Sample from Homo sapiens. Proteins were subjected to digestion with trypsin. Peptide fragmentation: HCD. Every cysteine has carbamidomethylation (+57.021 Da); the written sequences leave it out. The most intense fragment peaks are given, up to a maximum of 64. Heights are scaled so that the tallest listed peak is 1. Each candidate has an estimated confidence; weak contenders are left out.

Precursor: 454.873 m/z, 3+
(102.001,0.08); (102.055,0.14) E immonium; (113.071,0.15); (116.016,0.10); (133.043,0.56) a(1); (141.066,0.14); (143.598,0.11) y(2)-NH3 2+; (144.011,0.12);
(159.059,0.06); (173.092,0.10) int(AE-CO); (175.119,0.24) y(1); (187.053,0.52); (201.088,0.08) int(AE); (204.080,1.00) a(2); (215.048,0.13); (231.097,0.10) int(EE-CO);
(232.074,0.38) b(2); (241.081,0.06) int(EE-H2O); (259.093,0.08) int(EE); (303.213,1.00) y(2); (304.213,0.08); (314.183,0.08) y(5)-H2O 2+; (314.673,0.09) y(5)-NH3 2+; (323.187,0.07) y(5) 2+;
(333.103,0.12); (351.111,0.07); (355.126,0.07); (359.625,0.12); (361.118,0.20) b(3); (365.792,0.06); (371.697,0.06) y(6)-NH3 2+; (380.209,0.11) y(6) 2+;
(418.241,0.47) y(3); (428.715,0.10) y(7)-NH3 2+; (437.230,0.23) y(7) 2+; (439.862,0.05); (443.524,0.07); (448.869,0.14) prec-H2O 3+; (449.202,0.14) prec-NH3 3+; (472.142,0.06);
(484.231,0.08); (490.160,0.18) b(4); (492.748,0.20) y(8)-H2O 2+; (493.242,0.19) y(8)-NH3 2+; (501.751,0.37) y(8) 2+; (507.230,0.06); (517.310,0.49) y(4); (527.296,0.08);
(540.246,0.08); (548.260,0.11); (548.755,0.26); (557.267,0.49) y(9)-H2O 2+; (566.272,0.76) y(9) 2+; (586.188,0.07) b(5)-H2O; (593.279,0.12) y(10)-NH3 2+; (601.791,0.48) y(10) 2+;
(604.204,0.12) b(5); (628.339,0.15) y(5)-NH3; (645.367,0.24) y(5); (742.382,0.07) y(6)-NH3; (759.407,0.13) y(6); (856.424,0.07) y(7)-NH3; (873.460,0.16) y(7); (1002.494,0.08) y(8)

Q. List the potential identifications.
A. CAEENNQVDKR
Confidence: 99%
Other contenders: nothing close

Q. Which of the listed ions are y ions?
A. y1, y2, y3, y4, y5, y6, y7, y8, y9 and y10.

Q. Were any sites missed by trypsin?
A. n = 1; after K10.